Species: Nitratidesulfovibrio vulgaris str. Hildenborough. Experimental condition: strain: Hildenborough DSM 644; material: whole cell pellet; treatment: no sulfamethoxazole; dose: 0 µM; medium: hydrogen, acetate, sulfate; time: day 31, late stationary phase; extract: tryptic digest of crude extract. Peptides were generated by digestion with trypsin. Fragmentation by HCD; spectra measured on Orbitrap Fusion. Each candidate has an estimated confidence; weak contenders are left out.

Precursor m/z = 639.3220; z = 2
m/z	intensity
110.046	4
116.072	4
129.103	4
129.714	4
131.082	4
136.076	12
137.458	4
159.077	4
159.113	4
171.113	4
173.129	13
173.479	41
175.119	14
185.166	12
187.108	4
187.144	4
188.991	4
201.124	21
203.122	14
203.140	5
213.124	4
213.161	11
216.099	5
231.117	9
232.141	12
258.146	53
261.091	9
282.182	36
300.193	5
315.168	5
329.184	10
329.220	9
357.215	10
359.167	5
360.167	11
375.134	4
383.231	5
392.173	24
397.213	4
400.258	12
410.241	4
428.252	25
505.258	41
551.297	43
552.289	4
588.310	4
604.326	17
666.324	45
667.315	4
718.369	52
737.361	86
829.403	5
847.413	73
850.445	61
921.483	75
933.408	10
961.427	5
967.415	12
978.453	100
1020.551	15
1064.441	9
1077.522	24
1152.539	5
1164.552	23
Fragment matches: y1 at 175.119; y2 at 232.141; y3 at 392.173; y4 at 505.258; y5 at 604.326; y6 at 718.369; y7 at 847.413; y8 at 978.453; y9 at 1077.522; y10 at 1164.552; b2 at 201.124; b3 at 300.193; y7-H2O at 829.403; y8-NH3 at 961.427; b3-H2O at 282.182; a2 at 173.129; int. MEN at 375.134
Peptide matches:
* LSVMENVLC(cam)GR	99%
Modified residues: carbamidomethylation on C9 | Backbone bonds with an ion: 10 of 10 | Protein match: Phosphonates import ATP-binding protein PhnC (phnC, Q72AQ6) | Protein positions: 110-120 | Organism: Nitratidesulfovibrio vulgaris | Order not shown by the fragments: none